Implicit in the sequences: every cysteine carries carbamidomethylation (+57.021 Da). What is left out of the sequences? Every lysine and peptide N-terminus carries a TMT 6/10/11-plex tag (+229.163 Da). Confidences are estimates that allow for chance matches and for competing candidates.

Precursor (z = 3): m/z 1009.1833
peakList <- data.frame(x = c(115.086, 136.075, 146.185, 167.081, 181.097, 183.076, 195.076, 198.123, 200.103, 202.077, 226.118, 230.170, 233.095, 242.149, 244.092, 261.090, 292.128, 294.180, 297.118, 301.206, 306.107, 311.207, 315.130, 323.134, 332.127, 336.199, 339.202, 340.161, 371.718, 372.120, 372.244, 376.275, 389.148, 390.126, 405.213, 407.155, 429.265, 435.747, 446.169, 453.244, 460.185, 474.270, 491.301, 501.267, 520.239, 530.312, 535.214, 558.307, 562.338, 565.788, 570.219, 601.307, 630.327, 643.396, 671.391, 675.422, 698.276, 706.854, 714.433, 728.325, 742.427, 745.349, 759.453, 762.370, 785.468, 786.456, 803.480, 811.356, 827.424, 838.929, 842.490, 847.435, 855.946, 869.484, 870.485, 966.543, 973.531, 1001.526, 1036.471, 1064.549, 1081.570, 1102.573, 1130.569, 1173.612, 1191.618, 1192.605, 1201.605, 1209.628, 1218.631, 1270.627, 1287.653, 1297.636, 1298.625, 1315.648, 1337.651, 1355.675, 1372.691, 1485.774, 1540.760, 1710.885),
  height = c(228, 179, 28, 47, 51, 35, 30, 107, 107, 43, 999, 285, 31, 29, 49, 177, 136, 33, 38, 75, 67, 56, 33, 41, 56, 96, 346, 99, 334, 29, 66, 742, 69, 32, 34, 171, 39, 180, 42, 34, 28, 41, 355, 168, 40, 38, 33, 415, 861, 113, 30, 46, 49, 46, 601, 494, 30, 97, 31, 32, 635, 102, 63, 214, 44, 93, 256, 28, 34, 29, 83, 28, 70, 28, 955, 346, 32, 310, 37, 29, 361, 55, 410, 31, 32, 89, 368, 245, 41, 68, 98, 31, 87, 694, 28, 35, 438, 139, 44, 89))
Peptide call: AAGELAQMEANPQIYQDYQIADK
Est. probability: 99%
Formula: C127[13C]8H211N31[15N]2O43S
Theoretical neutral mass: 3024.5268 Da
Precursor error: +0.4 ppm
Bonds covered: 21 of 22
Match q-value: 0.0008
From protein: Toxic anion resistance protein (EU348_14695, A0A411DU48)
Protein positions: 187-209
Observed mass: 3024.528 Da
Order taken from the database: P12-Q13
Peak assignments: {"imm Y": 136.08, "internal-PQ-CO": 198.12, "internal-AQ": 200.10, "internal-PQ": 226.12, "tag ion": 230.17, "internal-ME-CO": 233.10, "internal-QI": 242.15, "internal-QD": 244.09, "internal-ME": 261.09, "internal-YQ": 292.13, "internal-EAN-H2O": 297.12, "b1": 301.21, "internal-EAN": 315.13, "internal-MEA": 332.13, "internal-PQI": 339.20, "internal-NPQ": 340.16, "b2": 372.24, "y1": 376.28, "internal-QME": 389.15, "internal-QIY": 405.21, "internal-YQD": 407.16, "b3": 429.27, "internal-MEAN": 446.17, "internal-NPQI": 453.24, "internal-AQME": 460.19, "y2-NH3": 474.27, "y2": 491.30, "internal-IYQD": 520.24, "a4": 530.31, "internal-QDYQ": 535.21, "b4": 558.31, "y3": 562.34, "internal-YQDY": 570.22, "internal-PQIYQ": 630.33, "a5": 643.40, "b5": 671.39, "y4": 675.42, "a6": 714.43, "b6": 742.43, "internal-PQIYQD": 745.35, "y5-H2O": 785.47, "y5-NH3": 786.46, "y5": 803.48, "a7": 842.49, "y12-NH3 2+": 847.44, "y12 2+": 855.95, "b7": 870.49, "y6": 966.54, "a8": 973.53, "b8": 1001.53, "y7-NH3": 1064.55, "y7": 1081.57, "a9": 1102.57, "b9": 1130.57, "a10": 1173.61, "y8-H2O": 1191.62, "y8-NH3": 1192.61, "b10": 1201.61, "y8": 1209.63, "a11": 1287.65, "b11-H2O": 1297.64, "b11-NH3": 1298.63, "b11": 1315.65, "y9-NH3": 1355.68, "y9": 1372.69, "y10": 1485.77, "b13": 1540.76, "y12": 1710.89}

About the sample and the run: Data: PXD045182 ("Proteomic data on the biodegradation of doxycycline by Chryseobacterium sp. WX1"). The sample was obtained from Chryseobacterium sp. P567. The digest was prepared with trypsin. Fragmentation was carried out by HCD, with Orbitrap Exploris 480 as the instrument.